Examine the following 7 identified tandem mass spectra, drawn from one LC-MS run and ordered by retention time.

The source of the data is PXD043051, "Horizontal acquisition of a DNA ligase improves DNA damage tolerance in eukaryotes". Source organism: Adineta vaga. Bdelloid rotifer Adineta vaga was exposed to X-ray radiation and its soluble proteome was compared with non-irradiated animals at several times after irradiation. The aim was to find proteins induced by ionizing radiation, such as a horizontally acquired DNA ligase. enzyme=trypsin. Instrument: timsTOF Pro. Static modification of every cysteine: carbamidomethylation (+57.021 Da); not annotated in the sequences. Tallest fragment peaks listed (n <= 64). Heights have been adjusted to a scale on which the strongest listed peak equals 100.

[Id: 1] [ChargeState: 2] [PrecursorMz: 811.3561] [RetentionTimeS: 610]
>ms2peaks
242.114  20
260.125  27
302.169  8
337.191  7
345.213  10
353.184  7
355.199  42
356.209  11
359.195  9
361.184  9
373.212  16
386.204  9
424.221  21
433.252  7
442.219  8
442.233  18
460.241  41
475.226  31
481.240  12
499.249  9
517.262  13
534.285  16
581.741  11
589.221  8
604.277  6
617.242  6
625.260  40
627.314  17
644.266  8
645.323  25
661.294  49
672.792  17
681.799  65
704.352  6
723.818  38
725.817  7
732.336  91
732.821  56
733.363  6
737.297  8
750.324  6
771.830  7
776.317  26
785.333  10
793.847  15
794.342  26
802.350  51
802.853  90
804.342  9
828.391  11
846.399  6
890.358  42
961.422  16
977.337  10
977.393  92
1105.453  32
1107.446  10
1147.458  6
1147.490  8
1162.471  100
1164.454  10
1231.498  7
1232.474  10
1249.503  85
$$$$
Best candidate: SATLSGQSNDGENEGR
Chance of being right: 99%
Not ruled out: -
Modified residues: none; Matched intensity: 74%; Backbone bonds with an ion: 11 of 15
Assignments:
361.184	y3
475.226	y4
604.277	y5
661.294	y6
776.317	y7
890.358	y8
977.393	y9
1105.453	y10
1162.471	y11
581.741	y11^2+
1249.503	y12
625.260	y12^2+
681.799	y13^2+
260.125	b3
373.212	b4
460.241	b5
517.262	b6
645.323	b7
846.399	b9
961.422	b10
1147.490	b12
644.266	y6-17
1231.498	y12-18
1232.474	y12-17
672.792	y13-18^2+
723.818	y14-17^2+
242.114	b3-18
355.199	b4-18
442.233	b5-18
499.249	b6-18
627.314	b7-18
828.391	b9-18
345.213	a4
802.350	precursor-18^2+
802.853	precursor-17^2+
302.169	internal TLS
359.195	internal TLSG
386.204	internal LSGQ

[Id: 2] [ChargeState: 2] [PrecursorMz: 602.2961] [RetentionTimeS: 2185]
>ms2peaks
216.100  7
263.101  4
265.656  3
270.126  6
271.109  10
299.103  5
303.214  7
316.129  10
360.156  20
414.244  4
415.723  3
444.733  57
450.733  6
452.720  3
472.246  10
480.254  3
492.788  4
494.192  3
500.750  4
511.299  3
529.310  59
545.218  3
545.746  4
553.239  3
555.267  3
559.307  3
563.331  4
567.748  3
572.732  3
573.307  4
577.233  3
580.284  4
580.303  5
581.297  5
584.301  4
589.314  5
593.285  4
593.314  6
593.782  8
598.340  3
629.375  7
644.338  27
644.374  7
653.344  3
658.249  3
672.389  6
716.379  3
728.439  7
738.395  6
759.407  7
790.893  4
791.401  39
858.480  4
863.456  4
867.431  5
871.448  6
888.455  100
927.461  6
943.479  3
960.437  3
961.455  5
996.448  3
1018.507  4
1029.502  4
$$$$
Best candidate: WEPFDPEKR
Chance of being right: 99%
Not ruled out: -
Modified residues: none; Matched intensity: 59%; Backbone bonds with an ion: 5 of 8
Assignments:
303.214	y2
529.310	y4
644.338	y5
791.401	y6
888.455	y7
444.733	y7^2+
316.129	b2
414.244	y3-18
511.299	y4-18
593.285	precursor-18^2+
593.782	precursor-17^2+
263.101	internal FD
360.156	internal PFD

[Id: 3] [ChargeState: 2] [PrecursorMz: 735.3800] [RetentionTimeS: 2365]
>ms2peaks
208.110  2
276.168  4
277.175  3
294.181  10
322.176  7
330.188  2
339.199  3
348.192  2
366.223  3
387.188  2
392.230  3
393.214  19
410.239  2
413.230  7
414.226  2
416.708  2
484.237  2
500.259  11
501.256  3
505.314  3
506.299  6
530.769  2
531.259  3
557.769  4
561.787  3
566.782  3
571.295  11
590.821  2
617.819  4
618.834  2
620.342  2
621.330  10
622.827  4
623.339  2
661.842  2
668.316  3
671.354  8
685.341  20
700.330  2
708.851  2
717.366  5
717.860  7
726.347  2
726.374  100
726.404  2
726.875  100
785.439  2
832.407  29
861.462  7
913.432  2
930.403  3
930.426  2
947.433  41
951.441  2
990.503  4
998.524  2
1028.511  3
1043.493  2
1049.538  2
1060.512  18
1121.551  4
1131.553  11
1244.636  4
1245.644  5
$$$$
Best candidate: QPLALDFNASHTR
Chance of being right: 99%
Not ruled out: -
Modified residues: none; Matched intensity: 82%; Backbone bonds with an ion: 11 of 12
Assignments:
276.168	y2
413.230	y3
500.259	y4
571.295	y5
685.341	y6
832.407	y7
416.708	y7^2+
947.433	y8
1060.512	y9
530.769	y9^2+
1131.553	y10
1244.636	y11
622.827	y11^2+
671.354	y12^2+
339.199	b3
410.239	b4
668.316	y6-17
930.403	y8-17
1043.493	y9-17
557.769	y10-17^2+
208.110	b2-18
322.176	b3-17
392.230	b4-18
393.214	b4-17
505.314	b5-18
506.299	b5-17
620.342	b6-18
621.330	b6-17
726.374	precursor-18^2+
726.875	precursor-17^2+
1245.644	y11 iso1

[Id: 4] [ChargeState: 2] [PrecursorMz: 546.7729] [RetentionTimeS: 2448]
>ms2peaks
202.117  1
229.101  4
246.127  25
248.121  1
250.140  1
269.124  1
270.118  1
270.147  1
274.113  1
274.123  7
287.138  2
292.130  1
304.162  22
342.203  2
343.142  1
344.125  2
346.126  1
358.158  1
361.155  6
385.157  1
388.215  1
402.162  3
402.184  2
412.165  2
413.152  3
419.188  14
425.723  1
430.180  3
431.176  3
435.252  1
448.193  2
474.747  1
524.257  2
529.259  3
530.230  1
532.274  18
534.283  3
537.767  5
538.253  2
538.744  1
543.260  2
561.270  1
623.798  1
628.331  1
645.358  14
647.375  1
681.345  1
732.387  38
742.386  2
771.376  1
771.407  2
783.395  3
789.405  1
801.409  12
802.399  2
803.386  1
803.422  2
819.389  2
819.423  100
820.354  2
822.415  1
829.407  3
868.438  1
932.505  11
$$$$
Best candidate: CLSSLIDER
Chance of being right: 99%
Not ruled out: -
Modified residues: only the fixed ones; Matched intensity: 80%; Backbone bonds with an ion: 7 of 8
Assignments:
304.162	y2
419.188	y3
532.274	y4
645.358	y5
732.387	y6
819.423	y7
932.505	y8
274.123	b2
361.155	b3
561.270	b5
287.138	y2-17
402.162	y3-17
628.331	y5-17
801.409	y7-18
802.399	y7-17
343.142	b3-18
430.180	b4-18
543.260	b5-18
771.376	b7-18
246.127	a2
537.767	precursor-18^2+
342.203	internal LID

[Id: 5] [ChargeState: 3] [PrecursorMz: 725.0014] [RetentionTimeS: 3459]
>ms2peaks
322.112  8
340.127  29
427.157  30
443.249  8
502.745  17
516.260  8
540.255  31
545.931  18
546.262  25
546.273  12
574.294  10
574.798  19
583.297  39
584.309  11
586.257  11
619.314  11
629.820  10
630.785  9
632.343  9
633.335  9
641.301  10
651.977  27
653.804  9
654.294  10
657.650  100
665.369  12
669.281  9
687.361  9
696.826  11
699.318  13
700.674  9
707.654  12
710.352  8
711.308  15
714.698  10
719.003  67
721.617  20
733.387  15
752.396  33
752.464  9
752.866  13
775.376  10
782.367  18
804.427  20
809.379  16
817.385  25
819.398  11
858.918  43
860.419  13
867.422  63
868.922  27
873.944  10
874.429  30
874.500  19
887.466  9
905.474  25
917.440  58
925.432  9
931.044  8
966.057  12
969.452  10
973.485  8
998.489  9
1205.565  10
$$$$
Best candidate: SDHSIELWNSHDSFTLER
Chance of being right: 99%
Not ruled out: -
Modified residues: none; Matched intensity: 45%; Backbone bonds with an ion: 12 of 17
Assignments:
665.369	y5
752.396	y6
867.422	y7
502.745	y8^2+
546.262	y9^2+
1205.565	y10
752.866	y12^2+
817.385	y13^2+
917.440	y15^2+
657.650	y16^3+
340.127	b3
427.157	b4
669.281	b6
782.367	b7
653.804	b11^2+
711.308	b12^2+
322.112	b3-18
719.003	precursor-18^3+
443.249	internal SIEL
Likely co-fragmented peptide: GKAEAHFEIHHYAGSVPYTATGWLEK (4+), giving y5 632.343, y6 733.387, y7 804.427, y8 905.474

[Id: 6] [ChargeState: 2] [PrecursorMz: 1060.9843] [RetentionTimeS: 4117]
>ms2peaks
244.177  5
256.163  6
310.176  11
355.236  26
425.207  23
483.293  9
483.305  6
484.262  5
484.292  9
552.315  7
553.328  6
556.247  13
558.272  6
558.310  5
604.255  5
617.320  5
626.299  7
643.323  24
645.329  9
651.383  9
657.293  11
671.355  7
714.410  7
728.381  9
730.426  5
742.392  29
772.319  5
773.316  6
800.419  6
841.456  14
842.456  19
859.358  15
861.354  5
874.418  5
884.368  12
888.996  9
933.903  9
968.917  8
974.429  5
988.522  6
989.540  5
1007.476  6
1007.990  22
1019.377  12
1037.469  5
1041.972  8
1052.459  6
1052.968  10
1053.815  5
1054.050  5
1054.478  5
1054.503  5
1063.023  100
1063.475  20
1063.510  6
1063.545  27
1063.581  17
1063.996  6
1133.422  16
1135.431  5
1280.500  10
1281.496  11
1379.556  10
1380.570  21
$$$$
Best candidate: ALAVQCVVFNCSDTMDYK
Chance of being right: 99%
Not ruled out: -
Modified residues: only the fixed ones; Matched intensity: 39%; Backbone bonds with an ion: 15 of 17
Assignments:
310.176	y2
425.207	y3
556.247	y4
657.293	y5
772.319	y6
859.358	y7
1019.377	y8
1133.422	y9
1280.500	y10
1379.556	y11
968.917	y16^2+
256.163	b3
355.236	b4
483.293	b5
643.323	b6
742.392	b7
841.456	b8
988.522	b9
626.299	b6-17
1052.459	precursor-17^2+
1052.968	precursor-17^2+ iso1
1281.496	y10 iso1

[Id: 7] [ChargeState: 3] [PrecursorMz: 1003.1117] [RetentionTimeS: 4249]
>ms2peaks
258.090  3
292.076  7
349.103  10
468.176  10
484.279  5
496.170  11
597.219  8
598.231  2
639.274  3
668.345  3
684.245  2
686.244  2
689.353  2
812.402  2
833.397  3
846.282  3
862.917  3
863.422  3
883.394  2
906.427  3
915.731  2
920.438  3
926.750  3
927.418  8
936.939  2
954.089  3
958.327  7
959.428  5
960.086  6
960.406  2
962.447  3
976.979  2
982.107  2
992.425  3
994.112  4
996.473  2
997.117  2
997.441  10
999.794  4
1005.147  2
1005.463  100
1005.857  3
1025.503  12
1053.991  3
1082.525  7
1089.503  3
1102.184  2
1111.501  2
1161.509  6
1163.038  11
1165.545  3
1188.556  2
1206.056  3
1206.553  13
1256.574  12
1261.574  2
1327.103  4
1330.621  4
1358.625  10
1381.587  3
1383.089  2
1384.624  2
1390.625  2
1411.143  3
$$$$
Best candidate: MCGFTSCNPLDTNSSFLIENKDDDVK
Chance of being right: 99%
Not ruled out: -
Modified residues: only the fixed ones; Matched intensity: 38%; Backbone bonds with an ion: 16 of 25
Assignments:
833.397	y7
962.447	y8
668.345	y11^2+
812.402	y14^2+
862.917	y15^2+
920.438	y16^2+
976.979	y17^2+
1025.503	y18^2+
1082.525	y19^2+
1206.056	y21^2+
1256.574	y22^2+
1358.625	y24^2+
959.428	y25^3+
292.076	b2
349.103	b3
496.170	b4
597.219	b5
684.245	b6
958.327	b8
1381.587	b24^2+
468.176	a4
997.117	precursor-18^3+
997.441	precursor-17^3+
863.422	y15^2+ iso1